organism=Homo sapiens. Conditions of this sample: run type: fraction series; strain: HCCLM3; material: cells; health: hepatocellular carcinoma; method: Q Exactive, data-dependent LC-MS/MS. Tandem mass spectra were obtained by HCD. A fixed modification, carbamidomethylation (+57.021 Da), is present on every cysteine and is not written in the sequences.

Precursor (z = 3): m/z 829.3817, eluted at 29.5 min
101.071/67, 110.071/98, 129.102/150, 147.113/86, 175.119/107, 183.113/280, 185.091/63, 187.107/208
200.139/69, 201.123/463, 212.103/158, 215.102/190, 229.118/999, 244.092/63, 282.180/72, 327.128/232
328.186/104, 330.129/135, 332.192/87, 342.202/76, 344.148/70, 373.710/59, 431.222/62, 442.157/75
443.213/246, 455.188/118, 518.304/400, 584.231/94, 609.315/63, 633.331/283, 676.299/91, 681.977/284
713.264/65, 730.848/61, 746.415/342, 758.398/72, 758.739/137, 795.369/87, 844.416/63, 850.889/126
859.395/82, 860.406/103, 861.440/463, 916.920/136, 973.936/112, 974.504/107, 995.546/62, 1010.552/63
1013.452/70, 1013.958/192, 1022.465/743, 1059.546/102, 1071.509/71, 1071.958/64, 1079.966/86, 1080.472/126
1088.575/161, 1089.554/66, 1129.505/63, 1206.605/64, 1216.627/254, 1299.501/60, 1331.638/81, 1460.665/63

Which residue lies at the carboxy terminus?
That is lysine (K).

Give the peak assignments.
147.113 is y1 | 518.304 is y4 | 633.331 is y5 | 746.415 is y6 | 373.710 is y6++ | 861.440 is y7 | 431.222 is y7++ | 1088.575 is y9 | 1216.627 is y11 | 1331.638 is y12 | 730.848 is y13++ | 795.369 is y14++ | 859.395 is y15++ | 916.920 is y16++ | 973.936 is y17++ | 1022.465 is y18++ | 1079.966 is y19++ | 1129.505 is y20++ | 229.118 is b2 | 328.186 is b3 | 443.213 is b4 | 129.102 is y1-H2O | 844.416 is y7-NH3 | 850.889 is y15-NH3++ | 1013.452 is y18-H2O++ | 1013.958 is y18-NH3++ | 201.123 is a2 | 187.107 is internal DV-CO | 212.103 is internal PN | 215.102 is internal DV | 244.092 is internal DQ | 327.128 is internal DPN | 330.129 is internal DVD | 342.202 is internal IDL | 442.157 is internal DPND | 455.188 is internal PNDQ | 584.231 is internal PNDQE | 101.071 is imm. Q | 1080.472 is y19++ 13C

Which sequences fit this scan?
  LDVDPNDQEEDGANIDLDSQRK: very strong

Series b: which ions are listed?
b2, b3 and b4.

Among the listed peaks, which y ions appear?
y1, y4, y5, y6, y7, y9, y11, y12, y13, y14, y15, y16, y17, y18, y19 and y20.

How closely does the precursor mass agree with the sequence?
Compared with the calculated m/z (829.3808), the error amounts to +1.1 ppm.

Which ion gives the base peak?
The peak at m/z 229.118 is assigned to b2, which represents the first 2 residues (LD), charge 1+.